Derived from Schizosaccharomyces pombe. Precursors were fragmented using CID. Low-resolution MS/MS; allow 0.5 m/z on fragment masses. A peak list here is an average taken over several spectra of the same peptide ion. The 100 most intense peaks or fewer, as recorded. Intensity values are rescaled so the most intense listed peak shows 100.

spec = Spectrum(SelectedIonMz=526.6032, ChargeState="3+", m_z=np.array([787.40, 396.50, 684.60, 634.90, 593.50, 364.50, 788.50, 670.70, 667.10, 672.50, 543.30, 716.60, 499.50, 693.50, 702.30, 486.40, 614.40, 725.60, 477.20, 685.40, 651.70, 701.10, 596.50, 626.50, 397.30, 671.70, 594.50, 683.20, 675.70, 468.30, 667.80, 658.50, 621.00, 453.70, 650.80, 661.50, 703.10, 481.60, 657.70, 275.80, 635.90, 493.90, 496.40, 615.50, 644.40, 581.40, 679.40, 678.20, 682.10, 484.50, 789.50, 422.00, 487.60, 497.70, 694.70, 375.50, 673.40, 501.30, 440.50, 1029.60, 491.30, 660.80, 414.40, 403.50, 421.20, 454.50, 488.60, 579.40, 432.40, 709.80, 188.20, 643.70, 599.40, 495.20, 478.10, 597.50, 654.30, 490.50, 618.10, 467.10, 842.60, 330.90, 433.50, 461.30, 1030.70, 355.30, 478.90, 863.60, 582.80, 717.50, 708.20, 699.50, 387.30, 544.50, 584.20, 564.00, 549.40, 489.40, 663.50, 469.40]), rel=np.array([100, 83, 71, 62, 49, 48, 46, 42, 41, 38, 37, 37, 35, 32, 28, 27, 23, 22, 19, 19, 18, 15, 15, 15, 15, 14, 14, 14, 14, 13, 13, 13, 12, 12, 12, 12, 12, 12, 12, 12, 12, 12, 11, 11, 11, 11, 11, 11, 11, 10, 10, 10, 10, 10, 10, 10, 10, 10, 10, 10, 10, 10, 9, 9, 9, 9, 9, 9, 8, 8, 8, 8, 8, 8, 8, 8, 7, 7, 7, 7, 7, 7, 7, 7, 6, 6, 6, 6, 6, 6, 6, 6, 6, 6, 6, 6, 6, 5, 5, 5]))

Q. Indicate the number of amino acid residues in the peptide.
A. Its length is 13 residues.

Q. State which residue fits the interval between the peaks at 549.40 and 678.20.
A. Observed difference: 128.80. Matching residue: glutamate (E). Residue mass: 129.04.

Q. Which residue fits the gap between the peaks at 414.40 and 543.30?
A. Gap of 128.90 observed, consistent with residue mass 129.04 for glutamate (E).

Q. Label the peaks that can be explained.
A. 549.40 [y4] | 678.20 [y5 +E] | 396.50 [y6++ +I] | 453.70 [y7++ +D] | 582.80 [y9++ +EE] | 626.50 [y10++ +S] | 683.20 [y11++ +L] | 414.40 [b4] | 543.30 [b5 +E] | 672.50 [b6 +E] | 787.40 [b7 +D] | 1029.60 [b9 +IE] | 593.50 [b10++ +R] | 667.10 [b11++ +M[+15.9949]] | 716.60 [b12++ +V] | 387.30 [y6-H2O++] | 654.30 [b6-H2O] | 673.40 [b6 isotope] | 788.50 [b7 isotope] | 1030.70 [b9 isotope]

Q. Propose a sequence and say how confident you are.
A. GRLSEEDIERM[+15.9949]VK (confidence 0.99)

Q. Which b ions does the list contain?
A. b4, b5, b6, b7, b9, b10, b11 and b12.

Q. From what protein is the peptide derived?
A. Endoplasmic reticulum chaperone BiP (bip1, P36604), residues 536 to 548.